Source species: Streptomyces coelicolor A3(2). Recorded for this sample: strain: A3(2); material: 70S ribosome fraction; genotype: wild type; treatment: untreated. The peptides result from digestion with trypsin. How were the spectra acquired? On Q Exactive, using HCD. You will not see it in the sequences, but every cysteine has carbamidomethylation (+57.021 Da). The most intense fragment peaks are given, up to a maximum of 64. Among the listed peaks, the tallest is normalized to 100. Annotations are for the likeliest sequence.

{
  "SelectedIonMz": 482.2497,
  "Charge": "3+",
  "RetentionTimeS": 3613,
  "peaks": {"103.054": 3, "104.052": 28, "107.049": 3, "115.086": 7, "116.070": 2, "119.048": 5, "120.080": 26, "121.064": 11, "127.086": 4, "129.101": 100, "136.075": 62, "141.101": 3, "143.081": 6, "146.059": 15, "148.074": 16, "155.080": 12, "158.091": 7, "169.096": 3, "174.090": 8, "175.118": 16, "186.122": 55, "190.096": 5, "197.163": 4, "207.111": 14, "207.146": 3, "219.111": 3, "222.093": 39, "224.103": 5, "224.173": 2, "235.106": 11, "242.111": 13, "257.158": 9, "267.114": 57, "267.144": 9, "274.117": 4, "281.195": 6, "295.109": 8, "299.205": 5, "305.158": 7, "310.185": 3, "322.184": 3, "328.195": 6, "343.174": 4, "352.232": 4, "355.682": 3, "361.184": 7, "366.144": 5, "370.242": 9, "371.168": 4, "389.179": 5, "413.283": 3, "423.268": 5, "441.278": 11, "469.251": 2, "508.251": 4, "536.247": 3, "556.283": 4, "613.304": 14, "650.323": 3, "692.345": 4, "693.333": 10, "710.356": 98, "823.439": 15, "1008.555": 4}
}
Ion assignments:
| m/z | ion |
|---|---|
| 104.05 | immonium M |
| 115.09 | int AA-CO |
| 120.08 | immonium F |
| 127.09 | int PG-CO |
| 136.08 | immonium Y |
| 143.08 | int AA |
| 155.08 | int PG |
| 158.09 | y1-NH3 |
| 175.12 | y1 |
| 186.12 | int GK |
| 207.11 | int YA-CO |
| 224.10 | int PGS-H2O |
| 235.11 | int YA |
| 242.11 | int PGS |
| 257.16 | int AGK |
| 267.11 | a2 |
| 295.11 | b2 |
| 299.21 | int GKI |
| 305.16 | y2-NH3 |
| 322.18 | y2 |
| 328.20 | int AAGK |
| 355.68 | y6 2+ |
| 366.14 | b3 |
| 370.24 | int AGKI |
| 389.18 | int PGSF |
| 469.25 | y3 |
| 536.25 | int PGSFF |
| 556.28 | y4 |
| 613.30 | y5 |
| 692.35 | y6-H2O |
| 693.33 | y6-NH3 |
| 710.36 | y6 |
| 823.44 | y7 |
| 1008.56 | y9 |
Call: MYAAGKIPGSFFR
Probability: 0.99
Molecular formula: C68H101N17O16S
Monoisotopic mass: 1443.7333 Da
Share of listed intensity explained: 64%
Protein match: Polyribonucleotide nucleotidyltransferase (pnp, Q8CJQ6)
Precursor neutral mass: 1443.727 Da
Residues whose order the peaks leave open: M1-Y2, G5-K6